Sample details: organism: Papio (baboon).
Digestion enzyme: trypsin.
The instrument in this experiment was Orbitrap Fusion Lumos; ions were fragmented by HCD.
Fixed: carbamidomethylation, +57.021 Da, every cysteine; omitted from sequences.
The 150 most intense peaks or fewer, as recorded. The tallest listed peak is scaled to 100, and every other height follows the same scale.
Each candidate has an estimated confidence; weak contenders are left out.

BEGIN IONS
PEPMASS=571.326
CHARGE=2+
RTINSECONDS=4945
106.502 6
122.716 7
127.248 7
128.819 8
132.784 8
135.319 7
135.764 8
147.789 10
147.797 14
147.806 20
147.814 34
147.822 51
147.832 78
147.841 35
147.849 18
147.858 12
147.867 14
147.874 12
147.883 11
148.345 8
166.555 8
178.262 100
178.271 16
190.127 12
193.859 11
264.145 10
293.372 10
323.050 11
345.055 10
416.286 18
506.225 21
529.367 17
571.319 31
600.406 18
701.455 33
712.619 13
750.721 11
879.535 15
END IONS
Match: (pyro)-QDLTTALGLVK
P(correct): 90%
Molecular formula: C51H88N12O17
Theoretical neutral mass: 1140.6390 Da
Share of listed intensity explained: 12%
Bond coverage: 4 of 10
Source protein: Rho guanine nucleotide exchange factor 2 (ARHGEF2, A0A2I3MNQ9)
Observed mass: 1140.637 Da
Stretches of unproven order: Q1-T4, G8-K11
Ions assigned: 701.455 = y7; 416.286 = y4; 600.406 = y6; 529.367 = y5